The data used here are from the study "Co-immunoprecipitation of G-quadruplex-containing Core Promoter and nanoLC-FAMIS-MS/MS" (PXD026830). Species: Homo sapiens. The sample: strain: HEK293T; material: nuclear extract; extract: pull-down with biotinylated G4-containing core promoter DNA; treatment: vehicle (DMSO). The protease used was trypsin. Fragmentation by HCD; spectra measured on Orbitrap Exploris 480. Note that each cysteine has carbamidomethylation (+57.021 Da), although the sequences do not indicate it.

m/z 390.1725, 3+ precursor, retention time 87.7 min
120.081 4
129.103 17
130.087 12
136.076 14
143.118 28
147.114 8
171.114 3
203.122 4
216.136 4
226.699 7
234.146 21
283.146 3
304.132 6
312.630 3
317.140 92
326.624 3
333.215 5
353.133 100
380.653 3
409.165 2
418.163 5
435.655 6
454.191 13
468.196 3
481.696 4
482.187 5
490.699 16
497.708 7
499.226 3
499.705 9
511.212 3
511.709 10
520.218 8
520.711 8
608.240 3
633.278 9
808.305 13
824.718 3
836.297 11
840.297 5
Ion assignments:
143.118	a2
234.146	y2
129.103	y1-H2O
490.699	y8-H2O^2+
136.076	imm. Y
808.305	a7
130.087	y1-NH3
836.297	b7
499.705	y8^2+
147.114	y1
333.215	y3
216.136	y2-H2O
120.081	imm. F
171.114	b2
409.165	y7-H2O^2+
Top candidate: GIYFADMVSK, carrying a calcium ion in place of two protons (+37.947 Da) at an undetermined site (prob. 90%)
Organism: Homo sapiens
Measured neutral mass: 1167.496 Da